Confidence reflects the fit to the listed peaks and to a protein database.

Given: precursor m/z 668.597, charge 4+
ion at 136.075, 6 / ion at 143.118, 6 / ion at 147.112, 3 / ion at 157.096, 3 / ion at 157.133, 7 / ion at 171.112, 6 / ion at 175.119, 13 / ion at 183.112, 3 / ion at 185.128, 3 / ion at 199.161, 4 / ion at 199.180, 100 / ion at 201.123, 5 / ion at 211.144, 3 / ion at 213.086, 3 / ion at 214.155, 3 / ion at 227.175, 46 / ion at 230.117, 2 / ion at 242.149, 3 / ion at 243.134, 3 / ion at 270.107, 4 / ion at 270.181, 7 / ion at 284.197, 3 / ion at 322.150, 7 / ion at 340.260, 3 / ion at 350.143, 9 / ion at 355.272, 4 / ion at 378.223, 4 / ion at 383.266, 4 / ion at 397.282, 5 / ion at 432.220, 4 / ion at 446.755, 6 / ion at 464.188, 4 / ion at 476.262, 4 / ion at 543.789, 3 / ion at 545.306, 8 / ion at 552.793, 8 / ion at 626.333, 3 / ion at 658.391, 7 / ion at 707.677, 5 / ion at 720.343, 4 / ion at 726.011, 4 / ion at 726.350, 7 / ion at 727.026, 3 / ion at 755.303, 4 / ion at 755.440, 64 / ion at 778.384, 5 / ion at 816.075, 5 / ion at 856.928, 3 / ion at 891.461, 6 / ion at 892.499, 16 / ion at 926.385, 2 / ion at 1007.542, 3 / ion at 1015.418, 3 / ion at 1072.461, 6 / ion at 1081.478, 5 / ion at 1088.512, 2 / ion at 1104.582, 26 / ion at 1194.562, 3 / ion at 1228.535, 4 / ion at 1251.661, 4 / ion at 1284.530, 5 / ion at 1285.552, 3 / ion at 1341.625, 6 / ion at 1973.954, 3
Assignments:
143.118: internal LG-28
157.096: internal GV
171.112: internal LG
175.119: y1
183.112: internal SL-18
199.180: a2
201.123: internal SL
211.144: internal PL
213.086: internal PD
214.155: internal LQ-28
227.175: b2
242.149: internal LQ
270.107: internal GPD
270.181: internal LGV
284.197: internal ILG
340.260: b3
350.143: internal PDH
378.223: y6^2+
383.266: internal ILGV
397.282: b4
432.220: y3
446.755: y7^2+
543.789: y9-18^2+
545.306: y4
552.793: y9^2+
626.333: y10^2+
658.391: y5
726.011: y19^3+
726.350: y19^3+ isotope
755.440: y6
856.928: y14^2+
892.499: y7
1007.542: y8
1088.512: y19^2+
1104.582: y9
1251.661: y10
Proposed peptide: LILGVGPDGHTC[Carbamidomethyl]SLFPDHPLLQER 99%
Matched intensity: 77%
Bonds covered: 14 of 23
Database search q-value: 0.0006
Protein match: 6-phosphogluconolactonase (Pgls, Q9CQ60)
Residues: 145-168
Taxon: Mus musculus
Order not fixed by the main ion series: G6-H10, T11-L14, Q22-E23

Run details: Sample origin: Mus musculus. enzyme=trypsin. Instrument used: Q Exactive. Fragmentation used: HCD.